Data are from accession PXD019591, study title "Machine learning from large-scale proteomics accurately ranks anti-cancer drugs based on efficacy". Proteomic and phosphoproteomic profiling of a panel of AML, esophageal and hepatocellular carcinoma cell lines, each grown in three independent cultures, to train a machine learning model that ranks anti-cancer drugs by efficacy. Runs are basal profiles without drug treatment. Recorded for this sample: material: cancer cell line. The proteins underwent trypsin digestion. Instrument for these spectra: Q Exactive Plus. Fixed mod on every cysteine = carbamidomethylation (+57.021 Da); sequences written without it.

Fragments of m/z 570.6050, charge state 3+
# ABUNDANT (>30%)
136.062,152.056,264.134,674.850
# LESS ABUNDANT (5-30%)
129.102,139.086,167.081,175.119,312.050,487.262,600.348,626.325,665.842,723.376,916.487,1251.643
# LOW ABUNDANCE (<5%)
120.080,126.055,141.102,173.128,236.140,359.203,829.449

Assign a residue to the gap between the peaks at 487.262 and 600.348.
Observed 113.086, residue mass 113.084, matched to leucine or isoleucine (L/I).

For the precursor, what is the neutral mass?
Applying (m/z − 1.00728) × 3 yields 1708.793 Da.

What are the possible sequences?
S(ph)PPPPTHSTQLGAPSR
Est. probability: 99%

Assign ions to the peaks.
167.081 (b2-98), 175.119 (y1), 264.134 (b3-98), 359.203 (y3), 487.262 (y5), 600.348 (y6), 626.325 (y12^2+), 665.842 (y13-18^2+), 674.850 (y13^2+), 723.376 (y14^2+), 829.449 (y8), 916.487 (y9), 1251.643 (y12)

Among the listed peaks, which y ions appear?
y1, y3, y5, y6, y8, y9, y12, y13 and y14.

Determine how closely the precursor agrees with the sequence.
-0.1 ppm, based on a calculated m/z of 570.6051.